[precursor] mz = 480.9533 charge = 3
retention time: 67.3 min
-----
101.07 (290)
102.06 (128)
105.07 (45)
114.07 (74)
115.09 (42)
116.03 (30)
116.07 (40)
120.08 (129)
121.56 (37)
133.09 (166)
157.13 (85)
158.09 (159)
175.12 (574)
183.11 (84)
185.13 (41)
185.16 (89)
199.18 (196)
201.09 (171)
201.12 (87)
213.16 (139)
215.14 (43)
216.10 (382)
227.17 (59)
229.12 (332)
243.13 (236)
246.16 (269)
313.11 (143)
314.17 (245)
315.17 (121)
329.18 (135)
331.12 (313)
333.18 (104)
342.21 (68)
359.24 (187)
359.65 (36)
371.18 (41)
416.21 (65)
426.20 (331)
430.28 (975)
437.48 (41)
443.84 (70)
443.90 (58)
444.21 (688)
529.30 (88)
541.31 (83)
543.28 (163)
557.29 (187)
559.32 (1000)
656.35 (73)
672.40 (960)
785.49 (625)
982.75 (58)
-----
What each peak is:
| m/z | ion |
|---|---|
| 175.12 | y1 |
| 246.16 | y2 |
| 359.24 | y3 |
| 430.28 | y4 |
| 559.32 | y5 |
| 672.40 | y6 |
| 785.49 | y7 |
| 229.12 | b2 |
| 444.21 | b4 |
| 557.29 | b5 |
| 656.35 | b6 |
| 158.09 | y1-17 |
| 541.31 | y5-18 |
| 426.20 | b4-18 |
| 201.12 | a2 |
| 416.21 | a4 |
| 529.30 | a5 |
| 157.13 | internal AI-28 |
| 185.13 | internal AI |
| 185.16 | internal IV-28 |
| 199.18 | internal II-28 |
| 201.09 | internal EA |
| 213.16 | internal IV |
| 215.14 | internal IE-28 |
| 216.10 | internal SQ |
| 227.17 | internal II |
| 243.13 | internal IE |
| 313.11 | internal DSQ-18 |
| 314.17 | internal IEA |
| 329.18 | internal SQI |
| 331.12 | internal DSQ |
| 101.07 | immonium Q |
| 102.06 | immonium E |
ID: IDSQIVIIEAIAR (near certain)

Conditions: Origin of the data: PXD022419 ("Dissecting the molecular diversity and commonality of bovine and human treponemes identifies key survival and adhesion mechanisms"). Recorded for this sample: material: cell pellet. Digestion of the proteins employed trypsin. Acquisition instrument: Q Exactive.